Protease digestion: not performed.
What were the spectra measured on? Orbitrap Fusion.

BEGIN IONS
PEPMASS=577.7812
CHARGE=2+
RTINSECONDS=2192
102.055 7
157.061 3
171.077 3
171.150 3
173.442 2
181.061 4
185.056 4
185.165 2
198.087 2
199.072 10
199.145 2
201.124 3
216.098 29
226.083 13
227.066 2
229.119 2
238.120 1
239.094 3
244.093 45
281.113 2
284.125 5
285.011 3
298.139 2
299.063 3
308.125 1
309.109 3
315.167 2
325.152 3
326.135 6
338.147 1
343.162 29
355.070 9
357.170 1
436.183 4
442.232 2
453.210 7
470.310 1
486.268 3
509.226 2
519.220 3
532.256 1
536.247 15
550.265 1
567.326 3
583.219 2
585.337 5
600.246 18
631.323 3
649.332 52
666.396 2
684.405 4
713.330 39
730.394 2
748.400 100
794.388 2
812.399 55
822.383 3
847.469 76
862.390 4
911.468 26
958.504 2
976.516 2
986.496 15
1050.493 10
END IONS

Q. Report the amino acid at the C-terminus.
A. Tyrosine, i.e. Y.

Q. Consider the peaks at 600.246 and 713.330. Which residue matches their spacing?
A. A gap of 113.084 fits leucine or isoleucine (L/I), residue mass 113.084.

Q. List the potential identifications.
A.
1) NEVVIM[Oxidation]RDY 0.99

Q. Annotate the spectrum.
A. 102.055 E immonium, 171.150 VV-CO internal, 199.145 VV internal, 201.124 EV-CO internal, 216.098 a2, 226.083 b2-H2O, 227.066 b2-NH3, 229.119 EV internal, 244.093 b2, 315.167 a3, 325.152 b3-H2O, 326.135 b3-NH3, 343.162 b3, 357.170 y5^2, 436.183 y3-NH3, 442.232 b4, 453.210 y3, 532.256 IM[Oxidation]RD internal, 536.247 y4-CH4SO, 583.219 y4-NH3, 600.246 y4, 649.332 y5-CH4SO, 713.330 y5, 748.400 y6-CH4SO, 794.388 y6-H2O, 812.399 y6, 847.469 y7-CH4SO, 911.468 y7, 976.516 y8-CH4SO

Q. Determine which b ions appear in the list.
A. b2, b3 and b4.

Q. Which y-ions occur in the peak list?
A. y3, y4, y5, y6 and y7.